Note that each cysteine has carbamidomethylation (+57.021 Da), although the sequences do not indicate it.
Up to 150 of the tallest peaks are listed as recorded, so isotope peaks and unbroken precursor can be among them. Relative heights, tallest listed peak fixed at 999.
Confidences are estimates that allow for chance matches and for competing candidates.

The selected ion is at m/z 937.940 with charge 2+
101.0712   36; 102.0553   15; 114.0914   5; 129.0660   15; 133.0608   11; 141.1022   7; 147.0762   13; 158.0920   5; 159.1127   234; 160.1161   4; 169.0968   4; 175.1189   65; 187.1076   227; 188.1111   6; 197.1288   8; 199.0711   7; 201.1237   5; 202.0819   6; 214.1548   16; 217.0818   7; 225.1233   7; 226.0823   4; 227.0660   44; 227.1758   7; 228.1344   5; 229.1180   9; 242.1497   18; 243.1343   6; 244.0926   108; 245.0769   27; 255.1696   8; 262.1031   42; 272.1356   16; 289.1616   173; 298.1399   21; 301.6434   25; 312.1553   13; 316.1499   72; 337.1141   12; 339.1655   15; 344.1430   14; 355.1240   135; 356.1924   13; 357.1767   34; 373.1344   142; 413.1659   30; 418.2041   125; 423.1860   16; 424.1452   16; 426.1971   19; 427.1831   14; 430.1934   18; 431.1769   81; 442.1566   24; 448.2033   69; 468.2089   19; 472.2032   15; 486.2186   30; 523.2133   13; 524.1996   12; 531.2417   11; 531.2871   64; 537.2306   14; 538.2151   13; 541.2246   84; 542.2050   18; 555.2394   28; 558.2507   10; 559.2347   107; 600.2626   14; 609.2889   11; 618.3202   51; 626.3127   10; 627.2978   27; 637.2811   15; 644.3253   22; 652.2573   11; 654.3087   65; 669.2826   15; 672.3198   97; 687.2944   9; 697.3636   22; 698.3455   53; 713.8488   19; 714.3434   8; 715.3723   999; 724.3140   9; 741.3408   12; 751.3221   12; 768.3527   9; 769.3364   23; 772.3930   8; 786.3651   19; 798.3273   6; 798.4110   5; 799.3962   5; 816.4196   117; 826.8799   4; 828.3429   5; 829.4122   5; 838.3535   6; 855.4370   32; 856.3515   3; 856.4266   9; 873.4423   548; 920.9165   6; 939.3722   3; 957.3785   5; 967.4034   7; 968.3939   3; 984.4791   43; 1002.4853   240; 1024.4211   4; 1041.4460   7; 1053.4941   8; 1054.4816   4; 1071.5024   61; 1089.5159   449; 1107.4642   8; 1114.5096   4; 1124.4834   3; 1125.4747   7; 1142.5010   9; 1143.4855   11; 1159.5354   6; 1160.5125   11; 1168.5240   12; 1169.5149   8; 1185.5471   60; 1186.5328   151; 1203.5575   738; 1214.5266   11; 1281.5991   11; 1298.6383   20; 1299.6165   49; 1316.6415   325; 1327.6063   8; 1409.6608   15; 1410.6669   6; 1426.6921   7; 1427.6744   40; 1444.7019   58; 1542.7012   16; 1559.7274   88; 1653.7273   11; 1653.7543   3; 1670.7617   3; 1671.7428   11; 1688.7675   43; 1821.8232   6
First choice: SVEDQLNSEGTPSLENR [0.99]
Calculated monoisotopic mass: 1873.8654 Da
Explained intensity: 89%
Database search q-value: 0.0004
Stretches of unproven order: S1-V2
Marked peaks:
101.0712  imm Q
102.0553  imm E
158.0920  y1-NH3
159.1127  a2
160.1161  a2 13C
169.0968  b2-H2O
175.1189  y1
187.1076  b2
188.1111  b2 13C
199.0711  SE-H2O internal
201.1237  SL internal
202.0819  NS internal
214.1548  QL-CO internal
217.0818  SE internal
225.1233  LE-H2O internal
227.0660  ED-H2O internal
228.1344  LN internal
229.1180  VE internal
242.1497  QL internal
243.1343  LE internal
244.0926  DQ internal
245.0769  ED internal
272.1356  y2-NH3
289.1616  y2
298.1399  b3-H2O
316.1499  b3
344.1430  VED internal
355.1240  EDQ-H2O internal
356.1924  QLN internal
357.1767  DQL internal
373.1344  EDQ internal
413.1659  b4-H2O
418.2041  y3
431.1769  b4
472.2032  VEDQ internal
486.2186  EDQL internal
531.2417  a5
531.2871  y4
541.2246  b5-H2O
542.2050  b5-NH3
559.2347  b5
618.3202  y5
644.3253  a6
654.3087  b6-H2O
672.3198  b6
697.3636  y6-H2O
698.3455  y6-NH3
713.8488  y13-H2O 2+
715.3723  y6
768.3527  b7-H2O
769.3364  b7-NH3
786.3651  b7
798.4110  y7-H2O
799.3962  y7-NH3
816.4196  y7
855.4370  y8-H2O
873.4423  y8
984.4791  y9-H2O
1002.4853  y9
1041.4460  b10-H2O
1071.5024  y10-H2O
1089.5159  y10
1142.5010  b11-H2O
1143.4855  b11-NH3
1160.5125  b11
1185.5471  y11-H2O
1186.5328  y11-NH3
1203.5575  y11
1298.6383  y12-H2O
1299.6165  y12-NH3
1316.6415  y12
1426.6921  y13-H2O
1427.6744  y13-NH3
1444.7019  y13
1542.7012  y14-NH3
1559.7274  y14
1670.7617  y15-H2O
1671.7428  y15-NH3
1688.7675  y15

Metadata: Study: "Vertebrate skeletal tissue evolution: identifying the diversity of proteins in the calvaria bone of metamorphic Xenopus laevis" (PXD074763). The material is from Xenopus laevis. Sample details: material: calvaria bone (frontoparietal); time: stage NF60 (metamorphic tadpole). The digestion used trypsin. Mass spectrometer: Q Exactive HF-X. Note that fragments of known charge are reported as if singly charged.